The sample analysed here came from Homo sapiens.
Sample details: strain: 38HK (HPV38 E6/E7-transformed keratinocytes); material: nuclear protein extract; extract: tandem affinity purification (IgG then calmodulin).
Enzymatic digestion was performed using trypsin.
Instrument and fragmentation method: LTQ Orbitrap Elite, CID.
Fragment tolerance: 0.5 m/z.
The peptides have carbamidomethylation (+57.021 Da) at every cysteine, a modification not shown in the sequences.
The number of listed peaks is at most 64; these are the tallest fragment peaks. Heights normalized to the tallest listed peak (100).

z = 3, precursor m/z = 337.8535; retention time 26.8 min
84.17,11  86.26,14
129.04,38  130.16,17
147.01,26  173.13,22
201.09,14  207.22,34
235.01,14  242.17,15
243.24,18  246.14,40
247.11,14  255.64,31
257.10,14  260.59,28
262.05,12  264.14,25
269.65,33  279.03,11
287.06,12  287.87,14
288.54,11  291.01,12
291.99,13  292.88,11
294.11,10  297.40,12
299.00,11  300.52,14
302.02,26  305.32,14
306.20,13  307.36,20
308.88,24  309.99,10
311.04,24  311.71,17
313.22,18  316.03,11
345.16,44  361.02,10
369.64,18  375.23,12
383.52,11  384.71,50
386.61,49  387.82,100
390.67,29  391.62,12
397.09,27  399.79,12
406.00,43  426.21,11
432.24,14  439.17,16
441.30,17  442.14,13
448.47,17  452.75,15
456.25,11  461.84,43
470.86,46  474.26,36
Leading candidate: AEHVTEVVK, firm, 99%
Modifications: none; Monoisotopic mass: 1010.5397 Da; Precursor mass error: -1.0 ppm; Intensity explained: 23%; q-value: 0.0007; Organism: Homo sapiens; Measured neutral mass: 1010.539 Da; Stretches of unproven order: H3-T5
Assignments:
m/z 129.04: y1-H2O
m/z 147.01: y1
m/z 201.09: b2
m/z 246.14: y2
m/z 269.65: b5++
m/z 345.16: y3
m/z 406.00: y7++
m/z 470.86: y8++
m/z 474.26: y4